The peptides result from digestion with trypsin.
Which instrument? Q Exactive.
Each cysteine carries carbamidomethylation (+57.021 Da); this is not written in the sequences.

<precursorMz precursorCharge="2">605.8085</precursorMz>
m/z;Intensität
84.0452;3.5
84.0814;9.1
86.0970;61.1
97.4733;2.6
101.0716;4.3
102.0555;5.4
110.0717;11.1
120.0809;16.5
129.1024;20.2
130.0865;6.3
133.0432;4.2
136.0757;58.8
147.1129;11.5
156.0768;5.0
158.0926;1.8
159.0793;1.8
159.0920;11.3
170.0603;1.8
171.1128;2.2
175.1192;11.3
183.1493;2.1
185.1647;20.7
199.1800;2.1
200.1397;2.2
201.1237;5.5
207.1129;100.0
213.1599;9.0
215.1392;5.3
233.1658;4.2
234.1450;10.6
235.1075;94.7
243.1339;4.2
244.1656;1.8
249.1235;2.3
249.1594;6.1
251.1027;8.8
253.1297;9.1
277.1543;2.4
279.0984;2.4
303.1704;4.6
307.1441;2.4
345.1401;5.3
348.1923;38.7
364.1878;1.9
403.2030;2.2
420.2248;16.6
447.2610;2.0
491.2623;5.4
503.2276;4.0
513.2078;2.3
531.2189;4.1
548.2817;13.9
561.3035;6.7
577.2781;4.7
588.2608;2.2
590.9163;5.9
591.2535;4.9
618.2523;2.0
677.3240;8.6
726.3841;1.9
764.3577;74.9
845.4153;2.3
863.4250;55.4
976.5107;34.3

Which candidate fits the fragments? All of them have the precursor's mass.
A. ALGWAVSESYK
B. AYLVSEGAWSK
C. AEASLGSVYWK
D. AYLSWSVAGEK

Final answer: B, AYLVSEGAWSK.

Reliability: 99%
What each peak is:
147.1129,y1
234.1450,y2
420.2248,y3
491.2623,y4
548.2817,y5
677.3240,y6
764.3577,y7
863.4250,y8
976.5107,y9
235.1075,b2
348.1923,b3
447.2610,b4
129.1024,y1-H2O
130.0865,y1-NH3
845.4153,y8-H2O
207.1129,a2
185.1647,LV-CO internal
213.1599,LV internal
249.1594,YL-CO internal
277.1543,YL internal
345.1401,SEGA internal
84.0452,imm E-H2O
84.0814,imm K-NH3
86.0970,imm L/I
102.0555,imm E
136.0757,imm Y
159.0920,imm W